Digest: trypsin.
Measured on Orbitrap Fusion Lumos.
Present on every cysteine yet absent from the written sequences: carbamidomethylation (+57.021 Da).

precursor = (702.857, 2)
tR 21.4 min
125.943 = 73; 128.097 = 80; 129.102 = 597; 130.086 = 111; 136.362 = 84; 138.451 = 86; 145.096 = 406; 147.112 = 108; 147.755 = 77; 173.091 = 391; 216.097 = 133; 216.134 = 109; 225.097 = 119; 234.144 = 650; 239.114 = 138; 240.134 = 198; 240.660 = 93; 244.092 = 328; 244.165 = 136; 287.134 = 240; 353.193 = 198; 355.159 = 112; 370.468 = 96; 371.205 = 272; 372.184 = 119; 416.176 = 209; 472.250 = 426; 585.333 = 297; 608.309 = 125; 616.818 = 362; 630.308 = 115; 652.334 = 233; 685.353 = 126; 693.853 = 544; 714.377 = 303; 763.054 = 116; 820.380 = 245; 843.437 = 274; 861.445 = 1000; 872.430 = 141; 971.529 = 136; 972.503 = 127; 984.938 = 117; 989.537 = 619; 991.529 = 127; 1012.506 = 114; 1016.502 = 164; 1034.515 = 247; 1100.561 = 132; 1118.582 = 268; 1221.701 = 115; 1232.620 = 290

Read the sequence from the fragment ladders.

For precursor m/z 702.857 and charge 2+: neutral mass 1403.699 Da.

y series, read from the C-terminus, starting from water plus a proton (19.018):
y1 147.112: +128.094 = K
y2 234.144: +87.032 = S
y3 371.205: +137.061 = H
y4 472.250: +101.045 = T
y5 585.333: +113.083 = L/I
y6 714.377: +129.044 = E
y7 861.445: +147.068 = F
y8 989.537: +128.092 = K
y9 1118.582: +129.045 = E
y10 1232.620: +114.038 = N
Difference between MH+ and the last y ion: 172.09 = a gap that fits A + T (order open)

Stepping through the b ions from the N-terminus, beginning from a proton (1.007):
b2 173.091: +172.084 = a gap that fits A + T (order open)
b3 287.134: +114.043 = N
b4 416.176: +129.042 = E
b(n) 820.380: +404.204 = a gap that this step does not resolve
b(n) 1034.515: +214.135 = a gap that fits L/I + T (order open)
Whole peptide (MH+, less water) minus the last b ion: 352.18 = a gap that this step does not resolve

These singly charged ions give only part of the sequence: [172.084]NEKFELTHSK. L stands for leucine or isoleucine, which have the same mass.

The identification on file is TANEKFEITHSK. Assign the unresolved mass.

172.084: TA, 172.085 by calculation
Whole peptide: calculated 1403.704 Da, measured 1403.699.

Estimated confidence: near certain
Ions assigned: 861.445: y7; 234.144: y2; 989.537: y8; 129.102: y1-H2O; 693.853: parent-H2O++; 472.250: y4; 145.096: a2; 173.091: b2; 616.818: y10++; 244.092: int(NE); 714.377: y6; 585.333: y5; 1232.620: y10; 843.437: y7-H2O; 371.205: y3; 1118.582: y9; 1034.515: b9; 820.380: b7; 287.134: b3; 652.334: y11++; 416.176: b4; 353.193: y3-H2O; 1016.502: b9-H2O; 239.114: int(TH); 971.529: y8-H2O; 216.097: int(NE-CO); 1100.561: y9-H2O; 972.503: y8-NH3; 372.184: int(NEK); 225.097: int(HS); 130.086: y1-NH3; 216.134: y2-H2O; 147.112: y1